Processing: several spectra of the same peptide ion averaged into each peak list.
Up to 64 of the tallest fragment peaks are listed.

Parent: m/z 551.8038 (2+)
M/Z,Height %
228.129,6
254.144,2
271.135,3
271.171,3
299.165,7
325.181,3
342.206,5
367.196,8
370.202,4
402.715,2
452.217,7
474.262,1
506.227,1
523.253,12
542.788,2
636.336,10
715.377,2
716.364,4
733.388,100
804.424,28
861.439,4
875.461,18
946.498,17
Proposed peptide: GVAAAPLAGYGR
Probability: 99%
Matched intensity: 94% | Bond coverage: 7 of 11 | Residues whose order the peaks leave open: G1-V2, G9-R12
Fragment matches: 228.129 (b(3)), 271.171 (a(4)), 299.165 (b(4)), 342.206 (a(5)), 367.196 (y(7)^2), 370.202 (b(5)), 402.715 (y(8)^2), 452.217 (y(4)), 506.227 (y(5)-NH3), 523.253 (y(5)), 542.788 (parent-H2O^2), 636.336 (y(6)), 716.364 (y(7)-NH3), 733.388 (y(7)), 804.424 (y(8)), 875.461 (y(9)), 946.498 (y(10))

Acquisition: Biological source: Zea mays. Fragment ions were generated by CID.